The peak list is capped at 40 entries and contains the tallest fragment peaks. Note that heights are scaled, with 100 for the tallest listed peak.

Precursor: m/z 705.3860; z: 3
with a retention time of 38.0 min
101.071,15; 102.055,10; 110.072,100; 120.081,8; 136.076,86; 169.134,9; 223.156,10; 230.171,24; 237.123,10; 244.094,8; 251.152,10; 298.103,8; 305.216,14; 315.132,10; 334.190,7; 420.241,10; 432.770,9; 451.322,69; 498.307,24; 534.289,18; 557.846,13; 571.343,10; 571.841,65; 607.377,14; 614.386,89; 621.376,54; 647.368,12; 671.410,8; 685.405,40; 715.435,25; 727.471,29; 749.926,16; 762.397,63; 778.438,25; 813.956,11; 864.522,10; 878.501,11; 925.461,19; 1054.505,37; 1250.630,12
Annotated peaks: 614.386 is y2 | 136.076 is imm. Y | 451.322 is y1 | 727.471 is y3 | 305.216 is whole tag | 420.241 is b1
Call: (tmtpro)-DVGPMYSYVALYK(tmtpro) (90%)
Modifications: a TMTpro tag on the N-terminus and a TMTpro tag on K13; Calculated mass: 2113.1415 Da; Error: -2.5 ppm; Matched intensity: 29%; Backbone bonds with an ion: 4 of 12; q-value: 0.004; Protein match: SH3 and cysteine-rich domain-containing protein 2 (Stac2, Q8R1B0); Position in protein: 287-299; Protein's organism: Mus musculus; Precursor neutral mass: 2113.136 Da; Order not shown by the fragments: V2-A10

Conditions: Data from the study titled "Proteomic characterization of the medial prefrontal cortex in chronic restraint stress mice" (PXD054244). Sample: Mus musculus. Experimental condition: material: medial prefrontal cortex. Proteolysis: trypsin. Spectra were acquired on Orbitrap Fusion Lumos.